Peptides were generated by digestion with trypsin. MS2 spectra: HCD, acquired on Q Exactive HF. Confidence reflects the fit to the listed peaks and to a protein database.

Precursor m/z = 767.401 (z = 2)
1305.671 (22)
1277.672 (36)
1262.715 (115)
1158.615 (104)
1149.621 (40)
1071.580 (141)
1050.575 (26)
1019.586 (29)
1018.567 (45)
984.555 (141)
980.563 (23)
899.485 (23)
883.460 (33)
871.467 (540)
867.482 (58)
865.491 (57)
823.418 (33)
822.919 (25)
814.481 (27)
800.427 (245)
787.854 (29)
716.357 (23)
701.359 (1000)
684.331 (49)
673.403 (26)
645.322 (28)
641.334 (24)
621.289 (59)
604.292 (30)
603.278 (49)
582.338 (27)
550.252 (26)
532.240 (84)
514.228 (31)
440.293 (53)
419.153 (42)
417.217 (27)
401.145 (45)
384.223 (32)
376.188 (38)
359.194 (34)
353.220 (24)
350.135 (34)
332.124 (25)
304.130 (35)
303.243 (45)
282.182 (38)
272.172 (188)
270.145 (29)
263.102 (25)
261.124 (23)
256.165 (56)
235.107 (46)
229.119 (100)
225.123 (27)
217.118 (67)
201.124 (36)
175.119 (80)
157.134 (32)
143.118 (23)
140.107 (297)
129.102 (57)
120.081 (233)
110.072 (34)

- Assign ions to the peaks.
  701.36,y7+
871.47,y9+
800.43,y8+
120.08,Imm-F
272.17,y2+
984.56,y10+
1071.58,y11+
1158.62,y12+
229.12,b2+
532.24,b5-H2O+
175.12,y1+
684.33,y7-NH3+
235.11,int(FS)
376.19,b3+
201.12,a2+
350.14,int(DFS)
359.19,int(SSIA)
645.32,b6-H2O+
550.25,b5+
263.10,int(DF)
332.12,int(DFS-H2O)
716.36,b7-H2O+
1305.67,y13+

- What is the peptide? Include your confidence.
  IDFSSIAVPGTSSPR
Probability: 99%

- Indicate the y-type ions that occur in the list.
  y1, y2, y7, y8, y9, y10, y11, y12 and y13.

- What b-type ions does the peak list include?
  b2, b3 and b5.

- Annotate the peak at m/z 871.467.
  The ion observed at m/z 871.467 is y9+. It represents the last 9 residues (AVPGTSSPR), charge 1+.

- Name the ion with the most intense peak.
  The peak at m/z 701.359 is the ion y7+, which here means the last 7 residues (PGTSSPR), charge 1+.